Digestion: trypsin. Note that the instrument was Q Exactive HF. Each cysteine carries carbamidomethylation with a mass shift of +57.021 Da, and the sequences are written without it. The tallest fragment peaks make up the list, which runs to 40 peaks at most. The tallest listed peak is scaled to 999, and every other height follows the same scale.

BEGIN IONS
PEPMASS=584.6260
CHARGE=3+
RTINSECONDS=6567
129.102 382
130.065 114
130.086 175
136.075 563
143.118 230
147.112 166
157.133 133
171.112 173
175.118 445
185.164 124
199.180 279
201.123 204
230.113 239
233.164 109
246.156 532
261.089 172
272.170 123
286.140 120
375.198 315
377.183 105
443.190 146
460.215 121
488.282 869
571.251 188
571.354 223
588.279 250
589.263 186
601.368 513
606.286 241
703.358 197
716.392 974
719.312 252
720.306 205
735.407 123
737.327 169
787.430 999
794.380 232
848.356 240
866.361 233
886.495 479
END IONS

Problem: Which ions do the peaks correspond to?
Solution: 143.118 [internal VA-CO] | 171.112 [internal VA] | 175.118 [y1] | 230.113 [b2] | 246.156 [y2] | 261.089 [internal ME] | 286.140 [internal VAD] | 375.198 [y3] | 377.183 [b3] | 460.215 [b4-H2O] | 488.282 [y4] | 588.279 [b5-H2O] | 589.263 [b5-NH3] | 601.368 [y5] | 606.286 [b5] | 716.392 [y6] | 719.312 [b6-H2O] | 720.306 [b6-NH3] | 737.327 [b6] | 787.430 [y7] | 848.356 [b7-H2O] | 886.495 [y8]

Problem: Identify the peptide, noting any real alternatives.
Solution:
1. QTFTQMEVADIIEAR [99%]

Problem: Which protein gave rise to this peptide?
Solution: Cell division protein FtsA (ftsA, A0ABM5LW25), residues 284 to 298.

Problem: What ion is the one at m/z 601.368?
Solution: The signal at m/z 601.368 is annotated y5: the last 5 residues (IIEAR), charge 1+.

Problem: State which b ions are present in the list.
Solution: b2, b3, b5 and b6.